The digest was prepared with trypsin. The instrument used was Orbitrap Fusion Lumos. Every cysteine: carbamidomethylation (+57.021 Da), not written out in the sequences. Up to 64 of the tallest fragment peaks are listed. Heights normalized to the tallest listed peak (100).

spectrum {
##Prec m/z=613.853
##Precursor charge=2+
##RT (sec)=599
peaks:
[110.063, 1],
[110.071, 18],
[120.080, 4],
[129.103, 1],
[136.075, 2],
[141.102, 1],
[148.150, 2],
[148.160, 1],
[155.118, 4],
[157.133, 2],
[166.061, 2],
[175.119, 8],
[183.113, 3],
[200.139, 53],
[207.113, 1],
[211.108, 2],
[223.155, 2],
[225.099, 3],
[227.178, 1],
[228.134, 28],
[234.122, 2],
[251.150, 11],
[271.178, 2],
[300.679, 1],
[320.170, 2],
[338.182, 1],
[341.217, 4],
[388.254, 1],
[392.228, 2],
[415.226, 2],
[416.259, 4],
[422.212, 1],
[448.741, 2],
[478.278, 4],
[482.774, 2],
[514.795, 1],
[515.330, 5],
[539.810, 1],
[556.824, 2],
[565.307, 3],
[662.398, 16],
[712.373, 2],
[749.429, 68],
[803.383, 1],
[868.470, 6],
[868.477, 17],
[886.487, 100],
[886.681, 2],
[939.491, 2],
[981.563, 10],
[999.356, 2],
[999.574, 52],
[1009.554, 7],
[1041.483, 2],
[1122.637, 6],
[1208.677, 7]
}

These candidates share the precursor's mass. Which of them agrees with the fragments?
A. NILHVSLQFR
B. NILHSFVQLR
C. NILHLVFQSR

The answer is B.

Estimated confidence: 0.99
Assigned peaks: y(7) = 886.487, y(6) = 749.429, a(2) = 200.139, y(8) = 999.574, b(2) = 228.134, Imm-H = 110.071, y(7)-H2O = 868.477, y(5) = 662.398, internal-LH = 251.150, y(8)-H2O = 981.563, y(1) = 175.119, y(4) = 515.330, b(4) = 478.278, Imm-F = 120.080, y(3) = 416.259, b(3) = 341.217, b(5) = 565.307, internal-HS = 225.099, internal-LH-CO = 223.155, b(6) = 712.373, b(2)-NH3 = 211.108, y(2)-NH3 = 271.178, y(9)^2 = 556.824, internal-LHS-H2O = 320.170, b(8) = 939.491, internal-LHS = 338.182